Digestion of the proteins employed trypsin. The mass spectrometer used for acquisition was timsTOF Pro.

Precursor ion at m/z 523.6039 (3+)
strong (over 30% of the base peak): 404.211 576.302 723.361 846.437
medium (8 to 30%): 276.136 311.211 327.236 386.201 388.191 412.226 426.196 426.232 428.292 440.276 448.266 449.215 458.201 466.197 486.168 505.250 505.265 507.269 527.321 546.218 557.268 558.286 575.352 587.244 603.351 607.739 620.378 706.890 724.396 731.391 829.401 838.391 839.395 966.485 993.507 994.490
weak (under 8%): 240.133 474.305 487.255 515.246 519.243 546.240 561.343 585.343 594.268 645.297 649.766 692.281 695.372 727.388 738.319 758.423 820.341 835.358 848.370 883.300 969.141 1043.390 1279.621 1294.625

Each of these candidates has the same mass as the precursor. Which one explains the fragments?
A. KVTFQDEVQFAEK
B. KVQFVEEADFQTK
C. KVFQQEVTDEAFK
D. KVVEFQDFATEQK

D, namely KVVEFQDFATEQK. Count the b and y ions that match: 0 for A, 1 for B, 0 for C and 11 for D.

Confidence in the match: 99%
Peak assignments:
276.136  int(FQ)
327.236  b3
386.201  y3-H2O
404.211  y3
487.255  y4-H2O
505.265  y4
557.268  y9(2+)
558.286  y5-H2O
575.352  a5
576.302  y5
585.343  b5-H2O
603.351  b5
723.361  y6
829.401  b7-NH3
838.391  y7
846.437  b7
993.507  b8
1294.625  b11